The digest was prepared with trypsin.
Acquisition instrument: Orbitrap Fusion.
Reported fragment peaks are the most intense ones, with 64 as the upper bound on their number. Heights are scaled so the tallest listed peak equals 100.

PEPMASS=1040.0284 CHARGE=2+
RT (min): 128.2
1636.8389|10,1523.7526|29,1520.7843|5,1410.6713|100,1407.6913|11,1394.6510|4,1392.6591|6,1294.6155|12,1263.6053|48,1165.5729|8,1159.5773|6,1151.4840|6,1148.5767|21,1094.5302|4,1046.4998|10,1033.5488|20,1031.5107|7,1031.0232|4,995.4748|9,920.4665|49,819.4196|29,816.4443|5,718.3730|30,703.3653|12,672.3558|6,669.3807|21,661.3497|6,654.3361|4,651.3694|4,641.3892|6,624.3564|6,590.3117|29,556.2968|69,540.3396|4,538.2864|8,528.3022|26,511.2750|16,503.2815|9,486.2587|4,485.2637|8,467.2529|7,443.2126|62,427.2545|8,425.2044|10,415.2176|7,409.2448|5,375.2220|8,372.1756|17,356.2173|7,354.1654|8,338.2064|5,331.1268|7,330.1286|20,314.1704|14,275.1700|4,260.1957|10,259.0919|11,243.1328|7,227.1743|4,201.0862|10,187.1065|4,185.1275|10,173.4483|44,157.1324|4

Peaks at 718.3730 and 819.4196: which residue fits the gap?
The separation is 101.0466, consistent with threonine (T) at residue mass 101.0477.

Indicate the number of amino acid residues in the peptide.
19 residues.

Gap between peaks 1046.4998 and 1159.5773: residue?
The match is leucine or isoleucine (L/I): gap 113.0775, residue mass 113.0841.

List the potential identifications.
IAEELIFDDITTGASQDIK (high, 99%)

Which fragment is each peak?
157.1324 a2, 185.1275 b2, 201.0862 int(AE), 227.1743 int(LI), 243.1328 int(EL), 259.0919 int(EE), 260.1957 y2, 314.1704 b3, 330.1286 int(AEE), 331.1268 int(SQD), 338.2064 int(ELI-H2O), 354.1654 int(EEL-H2O), 356.2173 int(ELI), 372.1756 int(EEL), 375.2220 y3, 415.2176 a4, 425.2044 b4-H2O, 443.2126 b4, 486.2587 y4-NH3, 503.2815 y4, 528.3022 a5, 538.2864 b5-H2O, 556.2968 b5, 590.3117 y5, 641.3892 a6, 651.3694 b6-H2O, 661.3497 y6, 669.3807 b6, 718.3730 y7, 816.4443 b7, 819.4196 y8, 920.4665 y9, 1031.0232 prec-H2O²⁺, 1031.5107 prec-NH3²⁺, 1033.5488 y10, 1046.4998 b9, 1148.5767 y11, 1159.5773 b10, 1263.6053 y12, 1392.6591 y13-H2O, 1410.6713 y13, 1523.7526 y14, 1636.8389 y15

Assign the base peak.
The ion y13 accounts for m/z 1410.6713: the last 13 residues (FDDITTGASQDIK), charge 1+.